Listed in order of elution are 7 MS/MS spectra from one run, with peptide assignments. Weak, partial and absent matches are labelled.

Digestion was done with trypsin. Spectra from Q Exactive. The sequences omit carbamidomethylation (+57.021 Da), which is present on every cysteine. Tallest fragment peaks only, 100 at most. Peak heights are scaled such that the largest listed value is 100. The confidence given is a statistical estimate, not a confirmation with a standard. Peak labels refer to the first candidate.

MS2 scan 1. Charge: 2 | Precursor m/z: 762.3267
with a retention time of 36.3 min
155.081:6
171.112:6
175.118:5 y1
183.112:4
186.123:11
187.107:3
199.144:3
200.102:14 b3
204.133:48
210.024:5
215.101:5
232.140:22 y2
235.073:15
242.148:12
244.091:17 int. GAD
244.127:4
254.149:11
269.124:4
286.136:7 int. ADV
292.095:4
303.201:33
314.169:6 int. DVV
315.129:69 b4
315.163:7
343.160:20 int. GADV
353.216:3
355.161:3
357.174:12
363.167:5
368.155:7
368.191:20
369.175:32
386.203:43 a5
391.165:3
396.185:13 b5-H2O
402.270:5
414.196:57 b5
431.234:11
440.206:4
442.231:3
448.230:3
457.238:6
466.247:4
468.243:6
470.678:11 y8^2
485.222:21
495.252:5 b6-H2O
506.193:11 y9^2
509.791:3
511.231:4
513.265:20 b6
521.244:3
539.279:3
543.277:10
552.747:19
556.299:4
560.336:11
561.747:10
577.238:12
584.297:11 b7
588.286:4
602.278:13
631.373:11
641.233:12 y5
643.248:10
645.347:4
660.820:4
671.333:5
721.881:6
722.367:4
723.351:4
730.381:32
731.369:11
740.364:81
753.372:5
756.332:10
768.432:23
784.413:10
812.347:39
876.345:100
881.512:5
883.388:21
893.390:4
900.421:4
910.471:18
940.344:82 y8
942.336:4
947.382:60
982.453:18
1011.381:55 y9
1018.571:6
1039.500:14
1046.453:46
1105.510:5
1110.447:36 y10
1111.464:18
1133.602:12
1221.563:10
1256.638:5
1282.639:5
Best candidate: AGADVVAPSDMM[Dioxidation]DGR
Reliability: toss-up
Other possibilities: AGADVVAPSDM[Dioxidation]MDGR - toss-up
The doubt is over which residue is modified.

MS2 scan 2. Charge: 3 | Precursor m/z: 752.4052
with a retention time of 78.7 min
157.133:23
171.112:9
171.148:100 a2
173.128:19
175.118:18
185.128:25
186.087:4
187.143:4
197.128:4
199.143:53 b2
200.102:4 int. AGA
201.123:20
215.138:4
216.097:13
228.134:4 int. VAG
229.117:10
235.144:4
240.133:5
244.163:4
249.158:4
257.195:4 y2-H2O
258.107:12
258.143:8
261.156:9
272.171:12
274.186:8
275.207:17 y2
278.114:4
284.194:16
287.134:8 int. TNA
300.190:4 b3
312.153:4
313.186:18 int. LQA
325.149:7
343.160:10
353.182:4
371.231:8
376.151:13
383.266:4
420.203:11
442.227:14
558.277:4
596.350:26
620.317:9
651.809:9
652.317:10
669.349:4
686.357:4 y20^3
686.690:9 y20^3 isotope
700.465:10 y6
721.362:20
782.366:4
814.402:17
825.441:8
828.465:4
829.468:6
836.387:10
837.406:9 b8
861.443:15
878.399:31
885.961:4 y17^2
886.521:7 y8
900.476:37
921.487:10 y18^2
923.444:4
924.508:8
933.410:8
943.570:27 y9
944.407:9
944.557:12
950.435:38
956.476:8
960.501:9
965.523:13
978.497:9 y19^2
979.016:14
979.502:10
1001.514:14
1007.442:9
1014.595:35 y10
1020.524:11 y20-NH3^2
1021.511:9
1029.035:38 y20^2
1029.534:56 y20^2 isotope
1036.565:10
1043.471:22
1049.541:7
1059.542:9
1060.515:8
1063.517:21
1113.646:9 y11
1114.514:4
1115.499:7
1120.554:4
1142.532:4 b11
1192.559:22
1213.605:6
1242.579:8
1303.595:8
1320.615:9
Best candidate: VVTNADSKAAYVAGADLQALKK + a sodium ion in place of a proton (+21.982 Da) (site open)
Reliability: very likely

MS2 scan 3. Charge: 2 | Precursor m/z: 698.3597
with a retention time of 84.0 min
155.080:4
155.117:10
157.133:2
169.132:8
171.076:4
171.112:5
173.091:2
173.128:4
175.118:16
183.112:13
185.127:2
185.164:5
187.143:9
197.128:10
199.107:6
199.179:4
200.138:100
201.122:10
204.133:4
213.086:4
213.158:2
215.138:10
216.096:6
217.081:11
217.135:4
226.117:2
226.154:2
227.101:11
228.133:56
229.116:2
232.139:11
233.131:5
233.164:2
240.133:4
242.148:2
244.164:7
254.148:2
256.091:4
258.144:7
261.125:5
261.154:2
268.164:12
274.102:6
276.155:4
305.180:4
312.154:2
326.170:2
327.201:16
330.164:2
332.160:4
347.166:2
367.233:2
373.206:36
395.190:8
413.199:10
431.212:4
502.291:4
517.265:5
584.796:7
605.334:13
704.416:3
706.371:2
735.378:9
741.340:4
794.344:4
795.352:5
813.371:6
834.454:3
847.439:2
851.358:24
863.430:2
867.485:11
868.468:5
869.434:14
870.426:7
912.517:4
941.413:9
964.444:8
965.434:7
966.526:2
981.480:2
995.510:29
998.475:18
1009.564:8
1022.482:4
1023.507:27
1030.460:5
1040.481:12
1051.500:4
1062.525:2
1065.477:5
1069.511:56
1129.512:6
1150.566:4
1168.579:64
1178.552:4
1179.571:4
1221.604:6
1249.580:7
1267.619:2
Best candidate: no confident match

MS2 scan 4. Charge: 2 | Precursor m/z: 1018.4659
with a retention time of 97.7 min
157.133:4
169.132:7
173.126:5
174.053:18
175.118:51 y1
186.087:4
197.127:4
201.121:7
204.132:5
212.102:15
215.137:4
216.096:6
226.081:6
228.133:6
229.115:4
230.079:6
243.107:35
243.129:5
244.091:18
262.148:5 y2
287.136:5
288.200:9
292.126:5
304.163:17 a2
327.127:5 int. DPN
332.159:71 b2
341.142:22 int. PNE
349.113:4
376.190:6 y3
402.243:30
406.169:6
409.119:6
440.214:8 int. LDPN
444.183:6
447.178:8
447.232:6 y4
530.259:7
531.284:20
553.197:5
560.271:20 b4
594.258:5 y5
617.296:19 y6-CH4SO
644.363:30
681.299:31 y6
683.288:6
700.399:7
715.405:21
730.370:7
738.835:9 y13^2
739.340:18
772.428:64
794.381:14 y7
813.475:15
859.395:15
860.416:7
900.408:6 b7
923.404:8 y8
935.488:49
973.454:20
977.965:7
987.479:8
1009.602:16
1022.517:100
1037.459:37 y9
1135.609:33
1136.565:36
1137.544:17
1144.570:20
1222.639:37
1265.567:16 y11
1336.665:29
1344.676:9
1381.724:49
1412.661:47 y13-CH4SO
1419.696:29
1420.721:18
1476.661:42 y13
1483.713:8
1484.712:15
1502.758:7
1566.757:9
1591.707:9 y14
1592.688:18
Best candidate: IW[Dioxidation]LDPNEVNEISM[Oxidation]ANSR
Reliability: very likely
Mass error: -7.1 ppm; Explained intensity: 31%; Order not fixed by the main ion series: I1-W2, P5-N6

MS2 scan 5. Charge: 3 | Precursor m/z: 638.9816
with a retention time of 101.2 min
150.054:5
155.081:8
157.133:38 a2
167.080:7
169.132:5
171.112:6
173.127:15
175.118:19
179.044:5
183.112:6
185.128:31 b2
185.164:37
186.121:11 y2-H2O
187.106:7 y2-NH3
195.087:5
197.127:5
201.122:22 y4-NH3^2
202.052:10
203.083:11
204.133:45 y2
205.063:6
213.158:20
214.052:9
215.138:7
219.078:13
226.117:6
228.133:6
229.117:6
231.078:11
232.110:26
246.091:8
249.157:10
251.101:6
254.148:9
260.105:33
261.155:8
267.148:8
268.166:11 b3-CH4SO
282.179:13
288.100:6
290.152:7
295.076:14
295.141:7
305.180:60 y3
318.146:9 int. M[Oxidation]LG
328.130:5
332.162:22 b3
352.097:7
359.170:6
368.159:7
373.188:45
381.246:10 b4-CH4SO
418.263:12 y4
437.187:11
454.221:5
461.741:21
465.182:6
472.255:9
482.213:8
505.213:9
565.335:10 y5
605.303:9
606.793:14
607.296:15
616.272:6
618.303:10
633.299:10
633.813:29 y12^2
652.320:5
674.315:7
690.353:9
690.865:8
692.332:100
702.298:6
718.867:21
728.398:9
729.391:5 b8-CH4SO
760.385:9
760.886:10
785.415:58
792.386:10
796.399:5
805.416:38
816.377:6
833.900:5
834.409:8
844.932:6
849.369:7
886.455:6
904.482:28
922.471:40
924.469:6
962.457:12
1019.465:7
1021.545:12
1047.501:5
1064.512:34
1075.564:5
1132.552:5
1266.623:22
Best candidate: LAM[Oxidation]LGFSGM[Dioxidation]IHGSFITGK
Reliability: long shot

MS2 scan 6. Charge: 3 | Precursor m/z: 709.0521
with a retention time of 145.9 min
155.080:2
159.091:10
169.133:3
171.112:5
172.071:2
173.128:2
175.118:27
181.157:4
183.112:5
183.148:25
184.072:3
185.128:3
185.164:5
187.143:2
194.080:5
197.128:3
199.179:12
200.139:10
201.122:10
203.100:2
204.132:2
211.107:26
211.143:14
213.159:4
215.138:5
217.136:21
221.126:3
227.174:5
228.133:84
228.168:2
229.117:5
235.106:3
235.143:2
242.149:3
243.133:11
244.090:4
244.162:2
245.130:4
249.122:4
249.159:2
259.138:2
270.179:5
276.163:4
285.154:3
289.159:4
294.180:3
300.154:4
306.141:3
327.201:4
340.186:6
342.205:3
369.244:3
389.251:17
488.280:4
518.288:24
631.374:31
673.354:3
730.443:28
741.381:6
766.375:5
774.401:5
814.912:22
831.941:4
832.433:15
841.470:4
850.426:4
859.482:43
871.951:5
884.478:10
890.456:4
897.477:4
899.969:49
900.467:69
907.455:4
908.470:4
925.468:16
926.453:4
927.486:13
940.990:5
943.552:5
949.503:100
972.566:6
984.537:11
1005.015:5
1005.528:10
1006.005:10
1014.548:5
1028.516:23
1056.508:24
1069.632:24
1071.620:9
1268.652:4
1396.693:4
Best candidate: none found

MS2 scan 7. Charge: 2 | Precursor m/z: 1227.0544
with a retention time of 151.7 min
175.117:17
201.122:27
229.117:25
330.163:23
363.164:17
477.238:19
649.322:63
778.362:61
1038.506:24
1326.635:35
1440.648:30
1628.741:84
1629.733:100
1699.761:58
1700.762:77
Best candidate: no peptide assigned